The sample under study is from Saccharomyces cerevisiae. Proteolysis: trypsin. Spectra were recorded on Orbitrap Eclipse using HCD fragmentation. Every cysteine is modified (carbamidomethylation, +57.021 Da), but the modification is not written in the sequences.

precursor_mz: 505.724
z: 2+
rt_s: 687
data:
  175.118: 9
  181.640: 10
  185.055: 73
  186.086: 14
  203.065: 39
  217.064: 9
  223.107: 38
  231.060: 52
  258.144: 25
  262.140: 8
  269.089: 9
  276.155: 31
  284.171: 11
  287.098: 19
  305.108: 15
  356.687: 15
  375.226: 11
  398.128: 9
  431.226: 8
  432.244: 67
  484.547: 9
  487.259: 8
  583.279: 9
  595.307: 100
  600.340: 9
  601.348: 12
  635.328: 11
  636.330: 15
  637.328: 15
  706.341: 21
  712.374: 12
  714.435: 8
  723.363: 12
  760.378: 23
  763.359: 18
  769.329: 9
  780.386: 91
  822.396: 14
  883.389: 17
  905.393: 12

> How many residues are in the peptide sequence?
A total of 9 residues.

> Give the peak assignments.
m/z 276.16: y2 +EK
m/z 375.23: y3 +V
m/z 432.24: y4 +G
m/z 595.31: y5 +Y
m/z 723.36: y6 +Q
m/z 780.39: y7 +G
m/z 231.06: b2 +DD
m/z 258.14: y2-H2O
m/z 706.34: y6-NH3
m/z 763.36: y7-NH3
m/z 398.13: b4-H2O
m/z 203.07: a2
m/z 186.09: internal GQ

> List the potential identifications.
  DDGQYGVEK (high)

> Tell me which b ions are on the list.
b2.